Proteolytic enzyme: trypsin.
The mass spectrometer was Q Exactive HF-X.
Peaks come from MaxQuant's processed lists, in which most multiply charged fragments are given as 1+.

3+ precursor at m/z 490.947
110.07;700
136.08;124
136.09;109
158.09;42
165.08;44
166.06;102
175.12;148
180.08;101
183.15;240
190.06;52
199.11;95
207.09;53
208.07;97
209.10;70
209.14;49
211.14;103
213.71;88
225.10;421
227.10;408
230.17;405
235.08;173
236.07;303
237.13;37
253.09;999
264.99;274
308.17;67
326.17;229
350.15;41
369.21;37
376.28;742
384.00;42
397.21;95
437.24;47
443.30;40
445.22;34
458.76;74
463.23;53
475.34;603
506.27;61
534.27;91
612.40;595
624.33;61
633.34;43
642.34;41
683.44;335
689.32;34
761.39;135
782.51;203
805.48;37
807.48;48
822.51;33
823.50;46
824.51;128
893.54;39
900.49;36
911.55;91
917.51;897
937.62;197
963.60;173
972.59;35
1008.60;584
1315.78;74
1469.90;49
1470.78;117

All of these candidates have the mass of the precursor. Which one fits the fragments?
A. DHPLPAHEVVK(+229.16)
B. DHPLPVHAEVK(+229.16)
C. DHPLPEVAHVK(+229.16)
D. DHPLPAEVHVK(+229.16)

Answer: C
b and y ions with a match: 7 for A, 7 for B, 11 for C and 8 for D.

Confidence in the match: 99%
Peak assignments: 110.07 is imm H, 183.15 is int. PL-CO, 199.11 is int. PE-CO, 209.10 is int. AH, 209.14 is int. HV-CO, 211.14 is int. PL, 225.10 is a2, 227.10 is int. PE, 230.17 is intact tag, 235.08 is b2-H2O, 237.13 is int. HV, 253.09 is b2, 308.17 is int. VAH, 326.17 is int. PEV, 350.15 is b3, 376.28 is y1, 397.21 is int. PEVA, 437.24 is int. PLPE, 445.22 is b4-H2O, 463.23 is b4, 475.34 is y2, 534.27 is int. PEVAH, 612.40 is y3, 633.34 is int. PEVAHV, 683.44 is y4, 689.32 is b6, 782.51 is y5, 893.54 is y6-H2O, 911.55 is y6, 1008.60 is y7